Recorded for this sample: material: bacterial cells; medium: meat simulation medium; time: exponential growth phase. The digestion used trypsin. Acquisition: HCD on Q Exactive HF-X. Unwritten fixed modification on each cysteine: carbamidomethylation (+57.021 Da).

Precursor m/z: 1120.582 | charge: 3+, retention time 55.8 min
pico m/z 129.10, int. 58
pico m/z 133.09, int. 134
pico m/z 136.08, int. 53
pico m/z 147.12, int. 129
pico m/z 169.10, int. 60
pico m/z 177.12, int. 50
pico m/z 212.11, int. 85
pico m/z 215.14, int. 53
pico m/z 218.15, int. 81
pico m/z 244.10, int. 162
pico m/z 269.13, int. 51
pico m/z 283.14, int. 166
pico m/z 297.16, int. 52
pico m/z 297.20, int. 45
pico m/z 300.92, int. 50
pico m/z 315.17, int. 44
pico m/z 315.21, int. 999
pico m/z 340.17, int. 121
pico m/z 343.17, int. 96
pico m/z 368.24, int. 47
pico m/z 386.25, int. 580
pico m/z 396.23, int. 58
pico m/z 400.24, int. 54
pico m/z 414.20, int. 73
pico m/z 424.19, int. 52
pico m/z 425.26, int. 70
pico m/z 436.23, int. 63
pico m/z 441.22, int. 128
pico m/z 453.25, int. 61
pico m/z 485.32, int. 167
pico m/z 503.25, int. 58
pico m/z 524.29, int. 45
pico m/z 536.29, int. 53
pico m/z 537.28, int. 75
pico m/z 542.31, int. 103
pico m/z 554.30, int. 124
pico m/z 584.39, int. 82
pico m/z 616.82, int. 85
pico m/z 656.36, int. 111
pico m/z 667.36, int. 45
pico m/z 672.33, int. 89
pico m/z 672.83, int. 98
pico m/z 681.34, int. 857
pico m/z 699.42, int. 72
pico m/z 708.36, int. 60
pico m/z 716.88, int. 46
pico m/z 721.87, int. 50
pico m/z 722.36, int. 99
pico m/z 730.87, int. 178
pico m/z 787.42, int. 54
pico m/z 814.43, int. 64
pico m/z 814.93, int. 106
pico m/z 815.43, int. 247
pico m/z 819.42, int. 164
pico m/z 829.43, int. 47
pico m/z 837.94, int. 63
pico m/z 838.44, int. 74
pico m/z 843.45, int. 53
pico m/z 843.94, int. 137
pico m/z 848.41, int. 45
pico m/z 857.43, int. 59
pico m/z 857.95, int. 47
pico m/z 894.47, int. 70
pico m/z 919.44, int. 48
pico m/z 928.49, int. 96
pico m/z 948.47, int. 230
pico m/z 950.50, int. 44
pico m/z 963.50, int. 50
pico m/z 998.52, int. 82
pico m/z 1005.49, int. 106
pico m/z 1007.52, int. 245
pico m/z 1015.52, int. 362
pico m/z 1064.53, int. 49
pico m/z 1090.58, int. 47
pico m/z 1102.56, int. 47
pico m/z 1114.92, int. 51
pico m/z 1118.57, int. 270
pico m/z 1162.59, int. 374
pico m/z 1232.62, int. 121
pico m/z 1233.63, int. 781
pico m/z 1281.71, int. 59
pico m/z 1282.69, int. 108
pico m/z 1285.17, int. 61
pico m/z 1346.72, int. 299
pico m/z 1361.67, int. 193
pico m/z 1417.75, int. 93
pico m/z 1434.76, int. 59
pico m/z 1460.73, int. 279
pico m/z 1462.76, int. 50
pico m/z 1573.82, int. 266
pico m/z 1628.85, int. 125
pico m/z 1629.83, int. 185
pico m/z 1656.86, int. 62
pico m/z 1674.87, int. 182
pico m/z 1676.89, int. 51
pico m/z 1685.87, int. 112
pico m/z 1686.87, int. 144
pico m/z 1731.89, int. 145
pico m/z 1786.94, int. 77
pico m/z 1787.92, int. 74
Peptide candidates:
  RAATAANYEGLNEVLTGPNAIAFSNDDVVAPAK, probability 99%
Modifications: none
Elemental formula: C146H231N41O50
Calculated mass: 3358.6793 Da
Matched intensity: 78%
Taxon: Brochothrix thermosphacta
Residues the ladder does not order: R1-T4, P18-N19, N25-D26
Assignments:
| m/z | ion |
|---|---|
| 315.21 | y(3)+ |
| 681.34 | b(13)++ |
| 1233.63 | y(12)+ |
| 386.25 | y(4)+ |
| 1162.59 | y(11)+ |
| 1015.52 | y(10)+ |
| 1346.72 | y(13)+ |
| 1460.73 | b(14)+ |
| 1118.57 | b(11)+ |
| 1573.82 | b(15)+ |
| 1007.52 | b(20)++ |
| 948.47 | b(9)+ |
| 1361.67 | b(13)+ |
| 1674.87 | b(16)+ |
| 730.87 | b(14)++ |
| 485.32 | y(5)+ |
| 283.14 | internal PNA |
| 819.42 | b(8)+ |
| 244.10 | internal NE |
| 1731.89 | b(17)+ |
| 1686.87 | y(17)+ iso1 |
| 147.12 | y(1)+ |
| 1628.85 | y(16)+ |
| 1232.62 | b(12)+ |
| 340.17 | internal GPNA |
| 1685.87 | y(17)+ |
| 656.36 | b(7)+ |
| 1005.49 | b(10)+ |
| 814.93 | y(16)++ |
| 542.31 | b(6)+ |
| 722.36 | b(14)-NH3++ |
| 672.83 | b(13)-NH3++ |
| 343.17 | internal NEV |
| 928.49 | y(9)+ |
| 1417.75 | y(14)+ |
| 672.33 | b(13)-H2O++ |
| 616.82 | b(12)++ |
| 212.11 | internal PN |
| 998.52 | b(20)-H2O++ |
| 584.39 | y(6)+ |
| 218.15 | y(2)+ |
| 838.44 | b(16)++ iso1 |
| 414.20 | internal EGLN |
| 699.42 | y(7)+ |
| 837.94 | b(16)++ |
| 1656.86 | b(16)-H2O+ |
| 169.10 | internal AP |
| 129.10 | y(1)-H2O+ |
| 396.23 | internal PNAI |
| 503.25 | b(10)++ |
| 787.42 | b(15)++ |
| 400.24 | b(4)+ |
| 843.45 | y(17)++ |
| 215.14 | internal LT |
| 136.08 | imm Y |
| 269.13 | internal GPN |
| 1090.58 | b(22)-H2O++ |
| 368.24 | y(4)-H2O+ |
| 297.20 | y(3)-H2O+ |
| 315.17 | internal AATA |